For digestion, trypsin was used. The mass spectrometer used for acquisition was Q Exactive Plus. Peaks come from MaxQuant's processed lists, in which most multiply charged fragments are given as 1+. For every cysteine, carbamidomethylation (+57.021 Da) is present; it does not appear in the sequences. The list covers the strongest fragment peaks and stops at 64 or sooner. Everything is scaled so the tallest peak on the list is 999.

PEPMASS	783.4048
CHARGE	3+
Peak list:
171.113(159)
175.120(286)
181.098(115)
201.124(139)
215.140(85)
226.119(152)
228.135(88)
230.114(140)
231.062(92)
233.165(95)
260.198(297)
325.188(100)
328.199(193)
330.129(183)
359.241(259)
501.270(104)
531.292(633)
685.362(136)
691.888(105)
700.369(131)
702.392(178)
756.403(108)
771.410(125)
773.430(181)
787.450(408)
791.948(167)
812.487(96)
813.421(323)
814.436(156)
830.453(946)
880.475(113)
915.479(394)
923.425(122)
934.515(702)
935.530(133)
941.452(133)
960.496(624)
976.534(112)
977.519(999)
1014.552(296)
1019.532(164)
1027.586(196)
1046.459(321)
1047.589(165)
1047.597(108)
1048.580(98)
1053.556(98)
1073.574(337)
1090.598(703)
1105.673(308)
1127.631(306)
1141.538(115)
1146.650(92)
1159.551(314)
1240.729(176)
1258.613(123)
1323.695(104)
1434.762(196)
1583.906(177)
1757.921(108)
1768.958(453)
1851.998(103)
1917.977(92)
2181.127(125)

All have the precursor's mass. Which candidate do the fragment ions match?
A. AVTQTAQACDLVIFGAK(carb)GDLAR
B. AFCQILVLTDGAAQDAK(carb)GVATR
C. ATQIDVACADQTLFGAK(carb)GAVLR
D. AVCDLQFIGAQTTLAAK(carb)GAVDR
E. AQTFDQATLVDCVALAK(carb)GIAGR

A fits best. The b and y ions that match come to 15 for A, 1 for B, 1 for C, 3 for D and 1 for E.

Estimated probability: 0.90
Explained peaks: {"b2": 171.113, "y1": 175.120, "int VT": 201.124, "int TQ": 230.114, "y3": 359.241, "b5": 501.270, "y5": 531.292, "y6-NH3": 685.362, "b7": 700.369, "y6": 702.392, "y7-NH3": 756.403, "b8": 771.410, "y7": 773.430, "y8-NH3": 813.421, "y8": 830.453, "y17-H2O++": 915.479, "y9-NH3": 960.496, "y9": 977.519, "b10": 1046.459, "y10-NH3": 1073.574, "y10": 1090.598, "b11-H2O": 1141.538, "b11": 1159.551, "b12": 1258.613}